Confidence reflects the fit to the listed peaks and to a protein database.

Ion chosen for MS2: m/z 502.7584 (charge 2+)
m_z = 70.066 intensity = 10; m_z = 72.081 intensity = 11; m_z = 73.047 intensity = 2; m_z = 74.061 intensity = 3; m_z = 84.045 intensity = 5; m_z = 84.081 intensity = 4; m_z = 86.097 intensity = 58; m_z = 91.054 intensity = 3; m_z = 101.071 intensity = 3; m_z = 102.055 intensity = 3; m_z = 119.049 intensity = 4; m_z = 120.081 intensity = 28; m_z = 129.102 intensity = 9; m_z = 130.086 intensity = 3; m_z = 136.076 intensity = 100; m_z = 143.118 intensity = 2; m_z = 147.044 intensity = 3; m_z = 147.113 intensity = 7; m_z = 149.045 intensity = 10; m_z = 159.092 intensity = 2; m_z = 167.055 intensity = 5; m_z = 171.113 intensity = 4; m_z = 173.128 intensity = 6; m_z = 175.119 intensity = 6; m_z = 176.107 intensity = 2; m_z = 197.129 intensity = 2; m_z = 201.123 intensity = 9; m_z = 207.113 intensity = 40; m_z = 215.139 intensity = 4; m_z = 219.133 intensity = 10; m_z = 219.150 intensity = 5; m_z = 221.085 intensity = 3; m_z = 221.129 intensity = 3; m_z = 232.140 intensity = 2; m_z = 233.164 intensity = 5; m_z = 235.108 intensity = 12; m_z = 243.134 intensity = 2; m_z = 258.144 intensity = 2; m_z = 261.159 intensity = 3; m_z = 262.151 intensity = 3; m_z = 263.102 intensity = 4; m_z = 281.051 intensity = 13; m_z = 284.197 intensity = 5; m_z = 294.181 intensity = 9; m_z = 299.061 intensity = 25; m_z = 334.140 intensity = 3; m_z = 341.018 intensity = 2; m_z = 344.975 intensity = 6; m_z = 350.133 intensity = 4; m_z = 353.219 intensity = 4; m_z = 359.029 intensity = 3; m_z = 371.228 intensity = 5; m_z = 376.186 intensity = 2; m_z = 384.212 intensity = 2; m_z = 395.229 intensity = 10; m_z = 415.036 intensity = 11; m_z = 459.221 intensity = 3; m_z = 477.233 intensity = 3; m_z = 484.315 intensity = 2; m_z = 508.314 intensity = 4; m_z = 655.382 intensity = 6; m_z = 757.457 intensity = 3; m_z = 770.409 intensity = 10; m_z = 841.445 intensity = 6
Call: YADFLTFK
Confidence: very strong
Alternatives: none in contention
Precursor mass error: +0.8 ppm
Share of listed intensity explained: 62%
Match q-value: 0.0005
Protein: Photosystem I P700 chlorophyll a apoprotein A1 (psaA, K9VEN8)
Position in protein: 284-291
Precursor neutral mass: 1003.502 Da
Termini: one end was not made by the enzyme
Fragment assignments:
m_z = 70.066 intensity = 10 id = ?; m_z = 72.081 intensity = 11 id = ?; m_z = 73.047 intensity = 2 id = ?; m_z = 74.061 intensity = 3 id = imm. T; m_z = 84.045 intensity = 5 id = ?; m_z = 84.081 intensity = 4 id = imm. K-NH3; m_z = 86.097 intensity = 58 id = imm. L/I; m_z = 91.054 intensity = 3 id = ?; m_z = 101.071 intensity = 3 id = ?; m_z = 102.055 intensity = 3 id = ?; m_z = 119.049 intensity = 4 id = ?; m_z = 120.081 intensity = 28 id = imm. F; m_z = 129.102 intensity = 9 id = y1-H2O; m_z = 130.086 intensity = 3 id = y1-NH3; m_z = 136.076 intensity = 100 id = imm. Y; m_z = 143.118 intensity = 2 id = ?; m_z = 147.044 intensity = 3 id = ?; m_z = 147.113 intensity = 7 id = y1; m_z = 149.045 intensity = 10 id = ?; m_z = 159.092 intensity = 2 id = ?; m_z = 167.055 intensity = 5 id = ?; m_z = 171.113 intensity = 4 id = ?; m_z = 173.128 intensity = 6 id = ?; m_z = 175.119 intensity = 6 id = ?; m_z = 176.107 intensity = 2 id = ?; m_z = 197.129 intensity = 2 id = int LT-H2O; m_z = 201.123 intensity = 9 id = ?; m_z = 207.113 intensity = 40 id = a2; m_z = 215.139 intensity = 4 id = int LT; m_z = 219.133 intensity = 10 id = ?; m_z = 219.150 intensity = 5 id = ?; m_z = 221.085 intensity = 3 id = ?; m_z = 221.129 intensity = 3 id = ?; m_z = 232.140 intensity = 2 id = ?; m_z = 233.164 intensity = 5 id = int FL-CO; m_z = 235.108 intensity = 12 id = b2; m_z = 243.134 intensity = 2 id = ?; m_z = 258.144 intensity = 2 id = ?; m_z = 261.159 intensity = 3 id = int FL; m_z = 262.151 intensity = 3 id = ?; m_z = 263.102 intensity = 4 id = int DF; m_z = 281.051 intensity = 13 id = ?; m_z = 284.197 intensity = 5 id = ?; m_z = 294.181 intensity = 9 id = y2; m_z = 299.061 intensity = 25 id = ?; m_z = 334.140 intensity = 3 id = int ADF; m_z = 341.018 intensity = 2 id = ?; m_z = 344.975 intensity = 6 id = ?; m_z = 350.133 intensity = 4 id = b3; m_z = 353.219 intensity = 4 id = ?; m_z = 359.029 intensity = 3 id = ?; m_z = 371.228 intensity = 5 id = ?; m_z = 376.186 intensity = 2 id = int DFL; m_z = 384.212 intensity = 2 id = ?; m_z = 395.229 intensity = 10 id = y3; m_z = 415.036 intensity = 11 id = ?; m_z = 459.221 intensity = 3 id = ?; m_z = 477.233 intensity = 3 id = int DFLT; m_z = 484.315 intensity = 2 id = ?; m_z = 508.314 intensity = 4 id = y4; m_z = 655.382 intensity = 6 id = y5; m_z = 757.457 intensity = 3 id = ?; m_z = 770.409 intensity = 10 id = y6; m_z = 841.445 intensity = 6 id = y7

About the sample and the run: In terms of species, the sample is from Phormidium sp. OSCR. Sample conditions: material: cell pellet; treatment: 13C-bicarbonate (2% 13C); setting: stirred photobioreactor, 16:8 h light:dark. The proteins were cleaved with trypsin. The peptide ions were fragmented by HCD; the mass spectrometer was Q Exactive.